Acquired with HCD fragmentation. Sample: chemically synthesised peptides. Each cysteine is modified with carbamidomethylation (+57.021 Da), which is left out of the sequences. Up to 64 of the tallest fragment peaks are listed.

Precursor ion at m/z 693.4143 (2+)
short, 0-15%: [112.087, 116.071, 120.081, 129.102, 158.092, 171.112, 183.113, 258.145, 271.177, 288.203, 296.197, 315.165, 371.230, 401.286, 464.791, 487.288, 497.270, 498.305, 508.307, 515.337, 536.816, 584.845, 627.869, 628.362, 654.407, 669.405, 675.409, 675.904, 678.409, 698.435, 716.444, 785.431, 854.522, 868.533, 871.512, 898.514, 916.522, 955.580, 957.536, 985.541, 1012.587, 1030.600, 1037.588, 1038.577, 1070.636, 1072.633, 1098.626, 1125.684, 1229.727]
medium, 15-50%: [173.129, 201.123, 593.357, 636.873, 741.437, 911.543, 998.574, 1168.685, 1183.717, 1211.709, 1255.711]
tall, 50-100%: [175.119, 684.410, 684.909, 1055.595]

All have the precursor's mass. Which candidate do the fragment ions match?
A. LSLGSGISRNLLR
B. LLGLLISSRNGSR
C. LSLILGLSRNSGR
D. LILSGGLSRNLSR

Best fit: A
Match counts for b and y ions: 17 for A, 3 for B, 7 for C and 5 for D.

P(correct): 99%
Annotated peaks:
112.087 imm(R-NH3)
158.092 y1-NH3+
171.112 internal-LG
173.129 a2+
175.119 y1+
183.113 b2-H2O+
201.123 b2+
258.145 internal-SLG
271.177 y2-NH3+
288.203 y2+
296.197 b3-H2O+
315.165 internal-LGSG
371.230 b4+
401.286 y3+
464.791 y8++
497.270 b6-H2O+
498.305 y4-NH3+
508.307 y9++
515.337 y4+
536.816 y10++
584.845 y11-NH3++
593.357 y11++
627.869 y12-H2O++
628.362 b7+
636.873 y12++
654.407 y5-NH3+
684.410 precursor-H2O++
684.909 precursor-NH3++
741.437 y6-NH3+
854.522 y7-NH3+
871.512 b9+
911.543 y8-NH3+
985.541 b10+
998.574 y9-NH3+
1055.595 y10-NH3+
1070.636 a11+
1072.633 y10+
1098.626 b11+
1168.685 y11-NH3+
1183.717 a12+
1211.709 b12+
1255.711 y12-NH3+